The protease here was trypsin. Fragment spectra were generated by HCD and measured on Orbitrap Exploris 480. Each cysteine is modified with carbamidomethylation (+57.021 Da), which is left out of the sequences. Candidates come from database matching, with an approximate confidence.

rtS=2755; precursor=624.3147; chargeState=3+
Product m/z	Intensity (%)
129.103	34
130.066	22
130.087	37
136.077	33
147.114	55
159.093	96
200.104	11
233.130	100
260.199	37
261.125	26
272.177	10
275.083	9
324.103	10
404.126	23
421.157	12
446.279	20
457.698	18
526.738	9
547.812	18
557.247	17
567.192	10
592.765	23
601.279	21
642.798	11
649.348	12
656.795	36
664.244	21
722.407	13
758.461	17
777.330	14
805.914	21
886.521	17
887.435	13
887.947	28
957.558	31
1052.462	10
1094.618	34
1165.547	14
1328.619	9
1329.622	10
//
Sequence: PYCNEIHAQAQLWLK (confidence 99%)
Modified residues: only the fixed ones
Chemical formula: C85H127N23O23S
Calculated mass: 1869.9196 Da
Precursor mass error: +1.4 ppm
Bond coverage: 12 of 14
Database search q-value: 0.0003
Neutral mass: 1869.922 Da
Peak assignments: 129.103: y_1-H2O | 130.087: y_1-NH3 | 136.077: immonium Y | 147.114: y_1 | 159.093: immonium W | 200.104: internal AQ | 233.130: a_2 | 260.199: y_2 | 261.125: b_2 | 275.083: internal CN | 324.103: internal YC | 404.126: internal CNE | 421.157: b_3 | 446.279: y_3 | 457.698: b_7(2+) | 547.812: y_9(2+) | 557.247: b_9(2+) | 567.192: internal YCNE | 592.765: b_10(2+) | 656.795: b_11(2+) | 664.244: b_5 | 758.461: y_6 | 777.330: b_6 | 805.914: y_13(2+) | 886.521: y_7 | 957.558: y_8 | 1094.618: y_9